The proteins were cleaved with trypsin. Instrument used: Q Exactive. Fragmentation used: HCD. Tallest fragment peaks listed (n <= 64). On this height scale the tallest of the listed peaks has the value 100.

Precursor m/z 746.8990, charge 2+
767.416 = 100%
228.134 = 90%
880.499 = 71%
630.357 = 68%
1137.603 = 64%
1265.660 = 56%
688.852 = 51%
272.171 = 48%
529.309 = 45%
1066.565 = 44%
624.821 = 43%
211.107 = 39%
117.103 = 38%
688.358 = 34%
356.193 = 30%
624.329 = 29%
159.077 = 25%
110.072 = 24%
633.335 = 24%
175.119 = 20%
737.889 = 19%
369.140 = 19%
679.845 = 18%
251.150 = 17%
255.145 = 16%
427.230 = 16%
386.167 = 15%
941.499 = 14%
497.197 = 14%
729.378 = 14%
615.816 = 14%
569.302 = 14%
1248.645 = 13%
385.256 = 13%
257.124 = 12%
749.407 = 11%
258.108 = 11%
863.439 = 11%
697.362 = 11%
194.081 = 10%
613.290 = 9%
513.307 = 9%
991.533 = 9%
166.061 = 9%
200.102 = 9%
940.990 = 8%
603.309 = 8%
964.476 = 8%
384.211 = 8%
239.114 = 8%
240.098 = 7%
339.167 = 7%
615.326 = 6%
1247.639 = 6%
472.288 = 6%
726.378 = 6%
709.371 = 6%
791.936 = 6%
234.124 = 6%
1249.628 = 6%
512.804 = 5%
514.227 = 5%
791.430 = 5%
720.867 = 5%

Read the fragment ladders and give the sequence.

With m/z 746.8990 and charge 2+, the precursor has a neutral mass of 1491.783 Da.

y ions read from the C-terminal end; the starting point is water plus a proton (19.018):
y1 175.119: +156.101 = R
y2 272.171: +97.052 = P
y3 385.256: +113.085 = L/I
y4 472.288: +87.032 = S
y5 529.309: +57.021 = G
y6 630.357: +101.048 = T
y7 767.416: +137.059 = H
y8 880.499: +113.083 = L/I
y9 1066.565: +186.066 = E(+57.02)
y10 1137.603: +71.038 = A
y11 1265.660: +128.057 = Q
Between the last y ion and the whole peptide (MH+): 227.13 = a gap that fits A + R, or L/I + N, or Q + V (order open)

b ladder (N-terminus first), start = proton (1.007):
b2 228.134: +227.127 = a gap that fits A + R, or L/I + N, or Q + V (order open)
b3 356.193: +128.059 = Q
b4 427.230: +71.037 = A
b5 613.290: +186.060 = E(+57.02)
b6 726.378: +113.088 = L/I
b7 863.439: +137.061 = H
b8 964.476: +101.037 = T

Partial sequence: [227.127 Da]QAE(+57.02)LHTGSLPR. I and L are not distinguished.

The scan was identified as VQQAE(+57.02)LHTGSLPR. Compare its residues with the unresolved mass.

VQ weighs 227.127, for the gap of 227.127.
The peptide's calculated mass is 1491.779 Da.

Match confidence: strong
Explained peaks: 110.072 Imm-H | 159.077 internal TG | 175.119 y1 | 200.102 internal QA | 211.107 b2-NH3 | 228.134 b2 | 239.114 internal HT | 240.098 internal AE(+57.02)-H2O | 251.150 internal LH | 255.145 y2-NH3 | 257.124 internal QQ | 258.108 internal AE(+57.02) | 272.171 y2 | 339.167 b3-NH3 | 356.193 b3 | 384.211 y7²⁺ | 385.256 y3 | 386.167 internal QAE(+57.02) | 427.230 b4 | 472.288 y4 | 514.227 internal QQAE(+57.02) | 529.309 y5 | 569.302 y10²⁺ | 613.290 b5 | 624.329 y11-H2O²⁺ | 624.821 y11-NH3²⁺ | 630.357 y6 | 633.335 y11²⁺ | 688.358 y12-H2O²⁺ | 688.852 y12-NH3²⁺ | 697.362 y12²⁺ | 726.378 b6 | 737.889 precursor-H2O²⁺ | 749.407 y7-H2O | 767.416 y7 | 863.439 b7 | 880.499 y8 | 964.476 b8 | 1066.565 y9 | 1137.603 y10 | 1247.639 y11-H2O | 1265.660 y11